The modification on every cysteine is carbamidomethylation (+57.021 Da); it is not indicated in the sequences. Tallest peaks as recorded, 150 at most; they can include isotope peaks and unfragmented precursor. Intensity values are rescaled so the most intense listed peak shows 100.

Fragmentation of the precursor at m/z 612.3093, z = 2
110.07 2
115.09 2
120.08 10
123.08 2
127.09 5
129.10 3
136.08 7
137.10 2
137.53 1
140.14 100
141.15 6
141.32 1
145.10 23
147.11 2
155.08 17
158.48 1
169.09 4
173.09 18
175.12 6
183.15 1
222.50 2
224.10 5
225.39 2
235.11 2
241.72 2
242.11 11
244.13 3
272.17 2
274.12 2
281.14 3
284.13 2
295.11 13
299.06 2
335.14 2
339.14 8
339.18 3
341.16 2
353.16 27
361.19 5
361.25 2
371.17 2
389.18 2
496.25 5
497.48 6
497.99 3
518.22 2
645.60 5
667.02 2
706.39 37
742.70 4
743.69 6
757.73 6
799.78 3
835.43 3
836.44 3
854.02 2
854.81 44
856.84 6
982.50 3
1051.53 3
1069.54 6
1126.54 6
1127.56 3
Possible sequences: {"PGSFEPITGYR": "99%"}
Error: +4.7 ppm; Matched intensity: 25%; Backbone bonds with an ion: 6 of 10; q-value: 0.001; Protein's organism: Synechococcus elongatus; Order not shown by the fragments: P1-G2, P6-I7, T8-Y10
Identified fragments: 120.08 imm. F, 127.09 a2+, 136.08 imm. Y, 155.08 b2+, 175.12 y1+, 224.10 b3-H2O+, 242.11 b3+, 361.19 a4+, 371.17 b4-H2O+, 389.18 b4+, 496.25 y4+, 518.22 b5+, 706.39 y6+, 835.43 y7+, 982.50 y8+

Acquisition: Source species: Synechococcus elongatus PCC 7942 = FACHB-805. Experimental condition: strain: PCC 7942; material: cells; genotype: sucrose export strain (CscB-SPS); extract: streptavidin-enriched biotinylated proteins; comparison: ManS-APEX2 bait versus parent strain without fusion. The proteins had been digested by trypsin. Instrument used: Q Exactive. Multiply charged fragments may be listed at their singly charged m/z, since the data were charge-deconvoluted.